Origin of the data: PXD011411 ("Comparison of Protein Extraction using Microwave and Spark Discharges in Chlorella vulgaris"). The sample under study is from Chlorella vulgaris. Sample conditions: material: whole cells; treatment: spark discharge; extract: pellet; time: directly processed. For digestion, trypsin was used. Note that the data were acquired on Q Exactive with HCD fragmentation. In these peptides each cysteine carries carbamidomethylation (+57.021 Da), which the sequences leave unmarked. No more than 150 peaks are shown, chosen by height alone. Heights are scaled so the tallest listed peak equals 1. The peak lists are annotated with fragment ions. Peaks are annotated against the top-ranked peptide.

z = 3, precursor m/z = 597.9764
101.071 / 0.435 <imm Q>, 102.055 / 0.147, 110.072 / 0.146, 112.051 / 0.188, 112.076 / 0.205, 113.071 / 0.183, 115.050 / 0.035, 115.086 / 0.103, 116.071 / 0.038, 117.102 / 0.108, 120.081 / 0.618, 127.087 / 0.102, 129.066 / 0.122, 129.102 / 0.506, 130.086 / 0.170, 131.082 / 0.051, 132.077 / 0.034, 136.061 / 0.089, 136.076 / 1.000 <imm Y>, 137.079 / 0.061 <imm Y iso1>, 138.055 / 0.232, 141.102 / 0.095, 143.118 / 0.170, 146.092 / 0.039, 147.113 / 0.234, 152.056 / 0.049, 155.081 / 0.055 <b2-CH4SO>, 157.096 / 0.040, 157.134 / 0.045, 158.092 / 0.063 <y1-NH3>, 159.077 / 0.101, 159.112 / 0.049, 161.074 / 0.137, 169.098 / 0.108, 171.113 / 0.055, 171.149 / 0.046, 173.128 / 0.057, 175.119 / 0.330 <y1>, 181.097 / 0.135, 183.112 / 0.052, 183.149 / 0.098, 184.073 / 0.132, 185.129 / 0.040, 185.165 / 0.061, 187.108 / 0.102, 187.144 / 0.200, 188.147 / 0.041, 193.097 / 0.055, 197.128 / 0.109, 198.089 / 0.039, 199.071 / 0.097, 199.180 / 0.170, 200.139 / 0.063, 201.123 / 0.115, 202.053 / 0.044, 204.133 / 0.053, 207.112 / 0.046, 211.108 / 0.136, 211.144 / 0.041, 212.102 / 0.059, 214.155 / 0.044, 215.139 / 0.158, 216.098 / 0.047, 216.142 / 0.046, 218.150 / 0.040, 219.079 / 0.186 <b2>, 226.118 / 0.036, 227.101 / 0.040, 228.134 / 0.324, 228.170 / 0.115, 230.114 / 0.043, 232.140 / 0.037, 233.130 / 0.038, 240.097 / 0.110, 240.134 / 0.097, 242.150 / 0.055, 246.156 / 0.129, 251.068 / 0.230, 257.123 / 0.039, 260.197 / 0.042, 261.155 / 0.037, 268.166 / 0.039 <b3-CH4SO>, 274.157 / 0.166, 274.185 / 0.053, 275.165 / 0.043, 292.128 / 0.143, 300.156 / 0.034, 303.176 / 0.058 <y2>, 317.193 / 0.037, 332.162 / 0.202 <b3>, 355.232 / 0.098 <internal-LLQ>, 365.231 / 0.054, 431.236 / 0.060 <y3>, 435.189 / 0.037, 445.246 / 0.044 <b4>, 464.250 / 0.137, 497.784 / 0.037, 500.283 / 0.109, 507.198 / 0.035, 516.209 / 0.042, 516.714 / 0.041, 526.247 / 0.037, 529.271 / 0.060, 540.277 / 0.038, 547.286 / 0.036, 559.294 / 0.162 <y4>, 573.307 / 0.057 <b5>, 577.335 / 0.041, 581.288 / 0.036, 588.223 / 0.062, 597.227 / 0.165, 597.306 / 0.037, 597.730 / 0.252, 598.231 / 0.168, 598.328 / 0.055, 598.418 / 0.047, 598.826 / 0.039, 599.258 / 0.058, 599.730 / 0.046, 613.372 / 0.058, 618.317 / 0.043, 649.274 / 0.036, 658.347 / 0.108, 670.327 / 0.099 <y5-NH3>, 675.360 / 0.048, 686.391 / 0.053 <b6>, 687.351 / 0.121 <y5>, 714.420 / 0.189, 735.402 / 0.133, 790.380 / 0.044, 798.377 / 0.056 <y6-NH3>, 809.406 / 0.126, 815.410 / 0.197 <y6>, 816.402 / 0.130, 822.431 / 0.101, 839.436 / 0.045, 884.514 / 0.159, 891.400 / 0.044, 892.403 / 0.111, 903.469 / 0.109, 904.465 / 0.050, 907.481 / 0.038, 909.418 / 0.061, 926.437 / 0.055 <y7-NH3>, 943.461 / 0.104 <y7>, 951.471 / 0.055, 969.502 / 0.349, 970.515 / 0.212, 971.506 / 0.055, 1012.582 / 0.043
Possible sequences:
1) AM(+15.99)LLQIYQQQQQQR, probability 0.99
Modified residues: oxidation on M2 | Formula: C76H126N24O24S | Theoretical neutral mass: 1790.9098 Da | Precursor mass error: -1.3 ppm | Backbone bonds with an ion: 12 of 13 | Residues whose order the peaks leave open: A1-M2